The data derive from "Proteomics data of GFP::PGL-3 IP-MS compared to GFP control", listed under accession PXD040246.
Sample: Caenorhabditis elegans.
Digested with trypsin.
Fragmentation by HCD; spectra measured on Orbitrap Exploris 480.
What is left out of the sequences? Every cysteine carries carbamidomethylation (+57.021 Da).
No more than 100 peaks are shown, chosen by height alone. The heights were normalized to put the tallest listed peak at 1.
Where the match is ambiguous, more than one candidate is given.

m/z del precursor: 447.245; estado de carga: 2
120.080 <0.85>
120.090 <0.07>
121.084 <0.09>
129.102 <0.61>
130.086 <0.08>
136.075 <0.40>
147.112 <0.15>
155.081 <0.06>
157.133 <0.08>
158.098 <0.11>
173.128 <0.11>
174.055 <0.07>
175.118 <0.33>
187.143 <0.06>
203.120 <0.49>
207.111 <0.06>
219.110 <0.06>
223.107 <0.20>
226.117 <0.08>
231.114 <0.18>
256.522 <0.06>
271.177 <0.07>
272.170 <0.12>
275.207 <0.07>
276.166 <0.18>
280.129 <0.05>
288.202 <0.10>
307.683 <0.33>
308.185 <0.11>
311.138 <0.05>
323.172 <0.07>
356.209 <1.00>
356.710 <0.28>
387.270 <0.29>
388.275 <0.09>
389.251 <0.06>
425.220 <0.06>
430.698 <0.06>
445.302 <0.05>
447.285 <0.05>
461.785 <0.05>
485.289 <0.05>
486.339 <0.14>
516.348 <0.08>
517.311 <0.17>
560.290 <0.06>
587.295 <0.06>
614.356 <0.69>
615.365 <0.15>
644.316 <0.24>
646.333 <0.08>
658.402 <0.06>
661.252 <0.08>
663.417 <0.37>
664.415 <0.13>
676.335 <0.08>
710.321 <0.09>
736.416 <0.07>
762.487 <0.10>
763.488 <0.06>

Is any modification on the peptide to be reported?
Yes. Mods: cyclisation to pyroglutamate on the N-terminus.

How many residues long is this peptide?
Number of residues: 8.

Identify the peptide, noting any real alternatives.
[Gln->pyro-Glu]-QAPPQITR
Confidence in the match: 0.99

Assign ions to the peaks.
mz,ion
356.21,y(6)++
614.36,y(5)
175.12,y(1)
307.68,y(5)++
356.71,y(6)++ M+1
276.17,y(2)
517.31,y(4)
615.37,y(5) M+1
308.19,y(5)++ M+1
323.17,int PPQ
389.25,y(3)
155.08,a(2)
280.13,b(3)

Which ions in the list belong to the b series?
b3.

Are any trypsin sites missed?
Zero missed sites.

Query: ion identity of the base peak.
The ion y(6)++ gives the peak at m/z 356.209; it corresponds to the last 6 residues (PPQITR), charge 2+.

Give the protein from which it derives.
YTH domain-containing protein (C15C6.3, Q9XVT2), residues 253 to 260.